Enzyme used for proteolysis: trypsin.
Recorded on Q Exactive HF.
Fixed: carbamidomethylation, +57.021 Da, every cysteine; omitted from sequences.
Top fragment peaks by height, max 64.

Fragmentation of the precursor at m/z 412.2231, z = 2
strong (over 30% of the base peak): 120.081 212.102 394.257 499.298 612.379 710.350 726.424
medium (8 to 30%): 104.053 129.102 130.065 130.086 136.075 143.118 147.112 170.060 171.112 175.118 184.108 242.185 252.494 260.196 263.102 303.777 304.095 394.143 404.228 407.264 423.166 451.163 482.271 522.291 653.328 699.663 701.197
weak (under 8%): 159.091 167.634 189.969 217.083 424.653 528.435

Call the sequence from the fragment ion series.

The precursor ion at m/z 412.2231 carries charge 2+, so its neutral mass is 822.432 Da.

With water plus a proton (19.018) as the starting point, the y ladder from the C-terminus reads:
y1 147.112: +128.094 = K
y2 260.196: +113.084 = L/I
y3 407.264: +147.068 = F
y4 522.291: +115.027 = D
y5 653.328: +131.037 = M
y6 710.350: +57.022 = G
Going from the last y ion to the whole peptide (MH+): 113.09 = L/I

Match = LGMDFLK, mass (calc.) = 822.431 Da. Caveat: nothing in these steps tells L from I.

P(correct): 0.99
Peak assignments:
m/z 710.350: y6
m/z 120.081: F immonium
m/z 147.112: y1
m/z 260.196: y2
m/z 407.264: y3
m/z 129.102: y1-H2O
m/z 304.095: int GMD
m/z 130.086: y1-NH3
m/z 104.053: M immonium
m/z 653.328: y5
m/z 451.163: int GMDF
m/z 143.118: a2
m/z 522.291: y4
m/z 171.112: b2
m/z 242.185: y2-H2O
m/z 394.143: int MDF